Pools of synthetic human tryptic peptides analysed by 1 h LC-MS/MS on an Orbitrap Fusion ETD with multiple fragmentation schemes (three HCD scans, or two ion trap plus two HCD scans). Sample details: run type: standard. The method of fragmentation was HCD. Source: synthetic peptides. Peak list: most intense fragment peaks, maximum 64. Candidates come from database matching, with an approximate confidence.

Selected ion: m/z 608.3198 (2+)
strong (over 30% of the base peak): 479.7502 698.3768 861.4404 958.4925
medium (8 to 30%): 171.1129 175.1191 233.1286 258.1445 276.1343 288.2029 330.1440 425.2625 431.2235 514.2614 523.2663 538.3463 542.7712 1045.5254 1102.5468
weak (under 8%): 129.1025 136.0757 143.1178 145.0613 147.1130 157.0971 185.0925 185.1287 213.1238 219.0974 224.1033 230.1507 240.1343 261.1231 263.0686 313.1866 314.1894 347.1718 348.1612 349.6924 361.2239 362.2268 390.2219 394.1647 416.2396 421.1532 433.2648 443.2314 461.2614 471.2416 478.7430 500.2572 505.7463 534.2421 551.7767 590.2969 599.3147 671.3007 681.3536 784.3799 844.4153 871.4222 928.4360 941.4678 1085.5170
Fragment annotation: 136.0757 = Imm-Y; 143.1178 = a2; 145.0613 = GS internal; 157.0971 = SP-CO internal; 171.1129 = b2; 175.1191 = y1; 185.0925 = SP internal; 230.1507 = a3; 233.1286 = PY-CO internal; 240.1343 = b3-H2O; 258.1445 = b3; 261.1231 = PY internal; 288.2029 = y2; 349.6924 = y5 2+; 421.1532 = PYC[+57.0215] internal; 425.2625 = y3; 431.2235 = y6 2+; 471.2416 = y7-NH3 2+; 479.7502 = y7 2+; 514.2614 = y8-H2O 2+; 523.2663 = y8 2+; 534.2421 = PYC[+57.0215]L internal; 538.3463 = y4; 542.7712 = y9-H2O 2+; 551.7767 = y9 2+; 599.3147 = precursor-H2O 2+; 671.3007 = PYC[+57.0215]LH internal; 681.3536 = y5-NH3; 698.3768 = y5; 784.3799 = PYC[+57.0215]LHL internal; 844.4153 = y6-NH3; 861.4404 = y6; 928.4360 = b8; 941.4678 = y7-NH3; 958.4925 = y7; 1045.5254 = y8; 1085.5170 = y9-NH3; 1102.5468 = y9
Likeliest peptide: IGSPYC[+57.0215]LHLR (0.99)
Monoisotopic mass: 1214.6230 Da | Mass error: +1.7 ppm | Explained intensity: 88% | Cleavages seen: 9 of 9 | Measured neutral mass: 1214.625 Da | Residues whose order the peaks leave open: none